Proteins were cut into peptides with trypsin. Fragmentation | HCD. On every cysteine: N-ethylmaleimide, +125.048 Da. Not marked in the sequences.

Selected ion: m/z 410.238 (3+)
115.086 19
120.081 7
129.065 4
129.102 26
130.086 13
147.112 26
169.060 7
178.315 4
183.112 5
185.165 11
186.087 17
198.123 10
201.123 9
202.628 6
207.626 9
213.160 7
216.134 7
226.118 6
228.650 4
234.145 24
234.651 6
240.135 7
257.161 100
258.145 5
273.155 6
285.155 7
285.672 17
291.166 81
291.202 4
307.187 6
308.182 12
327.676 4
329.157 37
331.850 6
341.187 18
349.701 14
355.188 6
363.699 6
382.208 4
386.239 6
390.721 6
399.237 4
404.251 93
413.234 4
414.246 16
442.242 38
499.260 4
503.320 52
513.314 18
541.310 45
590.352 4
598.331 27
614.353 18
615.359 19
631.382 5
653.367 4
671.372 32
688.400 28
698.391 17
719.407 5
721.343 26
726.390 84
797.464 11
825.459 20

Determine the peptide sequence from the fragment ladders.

The 3+ precursor ion, m/z 410.238, has neutral mass 1227.692 Da.

y-ion series, C-terminus onward, starting at 19.018 (water plus a proton):
y1 147.112: +128.094 = K
y2 234.145: +87.033 = S
y3 291.166: +57.021 = G
y4 404.251: +113.085 = L/I
y5 503.320: +99.069 = V
y6 631.382: +128.062 = Q
y7 688.400: +57.018 = G
How far from the last y ion to MH+? 540.30 = a gap that this step does not resolve

Series: b; read from: N-terminus; start: a proton (1.007):
b ion 329.157: +328.150 = a gap that this step does not resolve
b ion 442.242: +113.085 = L/I
b ion 541.310: +99.068 = V
b ion 598.331: +57.021 = G
b ion 726.390: +128.059 = Q
b ion 825.459: +99.069 = V

The steps fix <328.150>LVGQVLGSK, where a mass stands for residues that they leave open. L is written for L/I.

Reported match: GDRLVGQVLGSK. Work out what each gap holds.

Gap 328.150 -> GDR (328.150)
Total: 1227.694 Da calculated, 1227.692 Da from the precursor.

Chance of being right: 99%
Peak identities:
  404.25 y4
  726.39 b7
  291.17 y3
  503.32 y5
  541.31 b5
  442.24 b4
  329.16 b3
  671.37 y7-NH3
  688.40 y7
  598.33 b6
  129.10 y1-H2O
  147.11 y1
  234.15 y2
  825.46 b8
  614.35 y6-NH3
  513.31 a5
  698.39 a7
  186.09 internal-GQ
  414.25 a4
  130.09 y1-NH3
  797.46 a8
  185.17 internal-LV-CO
  285.16 internal-VGQ
  216.13 y2-H2O
  213.16 internal-LV
  240.14 internal-LGS-H2O
  363.70 b7^2
  273.16 y3-H2O
  202.63 y4^2
  386.24 y4-H2O
  355.19 b7-NH3^2
  307.19 y6-H2O^2
  631.38 y6
  258.15 internal-LGS
  413.23 b8^2